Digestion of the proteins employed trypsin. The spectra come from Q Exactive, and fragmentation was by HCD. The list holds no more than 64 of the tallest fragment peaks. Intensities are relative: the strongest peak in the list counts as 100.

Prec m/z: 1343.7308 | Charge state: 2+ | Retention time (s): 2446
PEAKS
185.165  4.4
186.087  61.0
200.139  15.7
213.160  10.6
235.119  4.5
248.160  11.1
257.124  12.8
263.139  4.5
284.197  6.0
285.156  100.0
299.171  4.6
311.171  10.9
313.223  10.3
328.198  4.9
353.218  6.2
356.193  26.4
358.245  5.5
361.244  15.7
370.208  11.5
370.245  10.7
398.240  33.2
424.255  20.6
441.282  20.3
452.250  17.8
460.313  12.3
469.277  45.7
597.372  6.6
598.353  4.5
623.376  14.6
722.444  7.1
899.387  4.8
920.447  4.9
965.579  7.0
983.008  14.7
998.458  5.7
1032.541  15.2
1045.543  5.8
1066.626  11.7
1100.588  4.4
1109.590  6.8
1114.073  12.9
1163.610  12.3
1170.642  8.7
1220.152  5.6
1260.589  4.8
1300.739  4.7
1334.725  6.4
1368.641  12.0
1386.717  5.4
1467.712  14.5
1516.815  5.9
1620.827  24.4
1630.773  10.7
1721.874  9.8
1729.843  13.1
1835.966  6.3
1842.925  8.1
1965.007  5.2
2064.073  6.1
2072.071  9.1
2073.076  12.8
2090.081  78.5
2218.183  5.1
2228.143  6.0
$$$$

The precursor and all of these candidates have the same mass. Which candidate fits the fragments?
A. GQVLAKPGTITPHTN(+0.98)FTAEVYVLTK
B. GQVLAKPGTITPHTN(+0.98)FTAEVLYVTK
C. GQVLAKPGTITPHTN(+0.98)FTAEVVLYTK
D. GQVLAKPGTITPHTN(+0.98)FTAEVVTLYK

Answer: A
How many b and y ions does each candidate match? 30 for A, 26 for B, 26 for C and 24 for D.

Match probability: 98%
Peak assignments: 185.165 = int VL-CO | 186.087 = b2 | 200.139 = int AK | 213.160 = int VL | 235.119 = int PH | 248.160 = y2 | 263.139 = int VY | 284.197 = int VLA | 285.156 = b3 | 313.223 = int LAK | 361.244 = y3 | 370.245 = a4 | 398.240 = b4 | 441.282 = a5 | 452.250 = b5-NH3 | 460.313 = y4 | 469.277 = b5 | 597.372 = b6 | 623.376 = y5 | 722.444 = y6 | 965.579 = b10 | 983.008 = b19^2 | 1032.541 = b20^2 | 1045.543 = y19^2 | 1066.626 = b11 | 1100.588 = y20-H2O^2 | 1109.590 = y20^2 | 1114.073 = b21^2 | 1163.610 = b22^2 | 1170.642 = y10 | 1220.152 = b23^2 | 1300.739 = b13 | 1334.725 = parent-H2O^2 | 1386.717 = y12 | 1516.815 = b15 | 1620.827 = y14 | 1721.874 = y15 | 1835.966 = b18 | 1965.007 = b19 | 2064.073 = b20 | 2072.071 = y19-H2O | 2073.076 = y19-H2O+i | 2090.081 = y19 | 2218.183 = y20